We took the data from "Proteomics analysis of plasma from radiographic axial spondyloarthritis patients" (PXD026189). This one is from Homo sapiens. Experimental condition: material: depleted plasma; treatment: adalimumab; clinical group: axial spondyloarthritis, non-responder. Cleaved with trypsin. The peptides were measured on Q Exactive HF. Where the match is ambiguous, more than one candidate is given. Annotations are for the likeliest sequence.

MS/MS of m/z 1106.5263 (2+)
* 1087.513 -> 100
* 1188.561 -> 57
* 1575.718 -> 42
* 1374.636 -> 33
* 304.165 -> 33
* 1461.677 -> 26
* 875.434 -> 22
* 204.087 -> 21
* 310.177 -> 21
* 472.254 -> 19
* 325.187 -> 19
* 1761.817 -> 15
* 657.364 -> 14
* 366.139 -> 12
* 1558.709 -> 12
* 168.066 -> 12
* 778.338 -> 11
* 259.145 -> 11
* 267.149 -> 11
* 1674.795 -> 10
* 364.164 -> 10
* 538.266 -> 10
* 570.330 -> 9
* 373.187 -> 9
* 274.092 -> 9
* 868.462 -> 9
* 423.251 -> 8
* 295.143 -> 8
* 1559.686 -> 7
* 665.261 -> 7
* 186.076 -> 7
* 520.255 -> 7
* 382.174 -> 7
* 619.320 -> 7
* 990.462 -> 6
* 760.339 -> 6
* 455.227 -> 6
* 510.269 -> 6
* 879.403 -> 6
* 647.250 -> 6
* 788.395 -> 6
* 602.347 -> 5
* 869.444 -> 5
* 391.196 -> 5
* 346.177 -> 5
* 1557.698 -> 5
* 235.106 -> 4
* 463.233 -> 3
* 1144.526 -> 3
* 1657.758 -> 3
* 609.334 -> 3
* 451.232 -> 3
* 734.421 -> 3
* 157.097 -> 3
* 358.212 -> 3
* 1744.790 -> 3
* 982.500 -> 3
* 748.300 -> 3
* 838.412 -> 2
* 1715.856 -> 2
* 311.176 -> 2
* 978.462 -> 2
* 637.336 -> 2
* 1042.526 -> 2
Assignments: 310.177 y2 | 570.330 y4 | 657.364 y5 | 788.395 y6 | 875.434 y7 | 990.462 y8 | 1087.513 y9 | 1188.561 y10 | 1374.636 y11 | 1461.677 y12 | 1575.718 y13 | 1674.795 y14 | 1761.817 y15 | 157.097 b2 | 304.165 b3 | 451.232 b4 | 538.266 b5 | 637.336 b6 | 838.412 b8 | 1557.698 y13-18 | 1657.758 y14-17 | 1744.790 y15-17 | 520.255 b5-18 | 619.320 b6-18 | 510.269 a5 | 235.106 internal FS | 267.149 internal FF-28 | 295.143 internal FF | 364.164 internal FFS-18 | 382.174 internal FFS | 665.261 internal PDSMSF
Putative peptide: GVFFSVNSWTPDSMSFIYK
Match probability: 99%
Intensity explained: 67%; Residues the ladder does not order: G1-V2, F16-I17, Y18-K19